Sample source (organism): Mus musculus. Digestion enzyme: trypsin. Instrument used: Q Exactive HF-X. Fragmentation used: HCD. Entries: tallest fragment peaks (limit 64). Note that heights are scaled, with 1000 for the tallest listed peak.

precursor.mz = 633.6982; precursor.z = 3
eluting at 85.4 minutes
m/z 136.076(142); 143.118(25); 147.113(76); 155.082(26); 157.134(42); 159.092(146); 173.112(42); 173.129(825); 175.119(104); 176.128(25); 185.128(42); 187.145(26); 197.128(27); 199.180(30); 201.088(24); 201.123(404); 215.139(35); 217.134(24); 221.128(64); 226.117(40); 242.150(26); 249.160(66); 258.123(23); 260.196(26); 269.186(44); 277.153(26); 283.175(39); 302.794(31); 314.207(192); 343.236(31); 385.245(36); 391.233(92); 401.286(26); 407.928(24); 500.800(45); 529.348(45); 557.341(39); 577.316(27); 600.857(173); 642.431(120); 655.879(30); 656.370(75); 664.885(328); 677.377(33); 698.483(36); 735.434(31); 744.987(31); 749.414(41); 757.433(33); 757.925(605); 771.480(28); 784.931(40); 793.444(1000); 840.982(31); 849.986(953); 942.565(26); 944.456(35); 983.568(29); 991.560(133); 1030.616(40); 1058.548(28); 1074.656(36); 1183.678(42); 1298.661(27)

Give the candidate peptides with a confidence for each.
- SLLAWQSLSRDIQLIR, 0.99

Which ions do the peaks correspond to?
175.119,y1 +R
401.286,y3 +LI
529.348,y4 +Q
642.431,y5 +I
500.800,y8^2 +SRD
557.341,y9^2 +L
600.857,y10^2 +S
664.885,y11^2 +Q
757.925,y12^2 +W
793.444,y13^2 +A
849.986,y14^2 +L
201.123,b2 +SL
314.207,b3 +L
385.245,b4 +A
983.568,y8-17
1183.678,y10-17
655.879,y11-18^2
656.370,y11-17^2
749.414,y12-17^2
784.931,y13-17^2
840.982,y14-18^2
173.129,a2
157.134,LA-28 internal
185.128,LA internal
242.150,IQ internal
258.123,AW internal
159.092,immonium W

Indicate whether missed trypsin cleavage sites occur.
1 skipped, after R10.

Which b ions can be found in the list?
b2, b3 and b4.

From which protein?
Plectin (Plec, Q9QXS1), residues 1037 to 1052.

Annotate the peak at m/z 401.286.
The peak at m/z 401.286 is the ion y3, which here means the last 3 residues (LIR), charge 1+.